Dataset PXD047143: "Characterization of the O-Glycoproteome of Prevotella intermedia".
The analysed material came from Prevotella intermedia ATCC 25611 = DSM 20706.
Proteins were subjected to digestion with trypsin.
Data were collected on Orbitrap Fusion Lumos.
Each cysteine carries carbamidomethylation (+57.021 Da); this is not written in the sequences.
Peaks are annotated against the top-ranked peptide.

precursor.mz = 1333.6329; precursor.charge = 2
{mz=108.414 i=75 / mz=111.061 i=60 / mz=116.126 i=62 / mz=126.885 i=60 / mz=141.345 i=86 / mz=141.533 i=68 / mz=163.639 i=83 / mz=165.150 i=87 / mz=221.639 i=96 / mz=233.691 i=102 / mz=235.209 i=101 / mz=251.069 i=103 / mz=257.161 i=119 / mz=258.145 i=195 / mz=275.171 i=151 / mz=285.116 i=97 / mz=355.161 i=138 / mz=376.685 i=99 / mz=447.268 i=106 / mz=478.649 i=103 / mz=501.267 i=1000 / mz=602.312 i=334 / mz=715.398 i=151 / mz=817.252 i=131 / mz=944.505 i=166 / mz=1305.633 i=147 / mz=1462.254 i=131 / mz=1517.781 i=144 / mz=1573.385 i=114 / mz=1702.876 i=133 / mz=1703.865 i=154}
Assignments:
y2	275.171
y4	501.267
y5	602.312
y6	715.398
y8	944.505
y11	1305.633
y13	1517.781
y15	1702.876
y2-18	257.161
y2-17	258.145
internal-PEQ	355.161
y15 iso1	1703.865
Interpretation: NYDNTNELGQIVDM(+15.99)VTQLTPEQK
Certainty: 0.90
Modifications: oxidation on M14
Chemical formula: C112H180N30O43S
Theoretical neutral mass: 2665.2541 Da
Mass error: -1.1 ppm
Intensity explained: 62%
Backbone bonds with an ion: 8 of 22
Protein match: Biopolymer transporter ExbD (CTM46_04295, A0A2D3LJF0)
Residues: 83-105
Protein's organism: Prevotella intermedia
Measured neutral mass: 2665.251 Da
Specificity: one end was not made by the enzyme
Order not shown by the fragments: N1-L8, G9-Q10, I11-V12, D13-V15, T16-Q17, P20-E21, Q22-K23